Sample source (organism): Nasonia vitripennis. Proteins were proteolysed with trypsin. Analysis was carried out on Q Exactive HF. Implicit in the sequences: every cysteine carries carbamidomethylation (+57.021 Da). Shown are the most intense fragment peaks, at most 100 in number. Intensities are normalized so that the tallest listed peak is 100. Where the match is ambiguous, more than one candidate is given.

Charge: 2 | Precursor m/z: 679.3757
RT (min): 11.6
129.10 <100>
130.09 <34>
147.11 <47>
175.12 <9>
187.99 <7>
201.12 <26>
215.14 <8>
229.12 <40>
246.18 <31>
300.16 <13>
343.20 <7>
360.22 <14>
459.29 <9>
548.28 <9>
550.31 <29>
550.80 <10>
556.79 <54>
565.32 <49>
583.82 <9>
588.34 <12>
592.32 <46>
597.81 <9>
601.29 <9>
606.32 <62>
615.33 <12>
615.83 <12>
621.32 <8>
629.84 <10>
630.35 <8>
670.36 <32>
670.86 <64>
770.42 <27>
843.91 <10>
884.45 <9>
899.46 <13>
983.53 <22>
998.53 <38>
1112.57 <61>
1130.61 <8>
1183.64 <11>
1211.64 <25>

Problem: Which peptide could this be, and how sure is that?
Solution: VEAAKRDEVNVK [very high, 99%]

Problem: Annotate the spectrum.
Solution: 129.10: y1-H2O | 670.86: prec-NH3++ | 606.32: b11++ | 1112.57: b10 | 556.79: b10++ | 565.32: y10++ | 147.11: y1 | 229.12: b2 | 998.53: b9 | 130.09: y1-NH3 | 670.36: prec-H2O++ | 246.18: y2 | 770.42: b7 | 201.12: a2 | 1211.64: b11 | 360.22: y3 | 300.16: b3 | 899.46: b8 | 588.34: y5 | 1183.64: a11 | 629.84: y11++ | 459.29: y4 | 597.81: b11-NH3++ | 548.28: b10-NH3++ | 621.32: y11-NH3++ | 343.20: y3-NH3

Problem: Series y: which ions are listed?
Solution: y1, y2, y3, y4, y5, y10 and y11.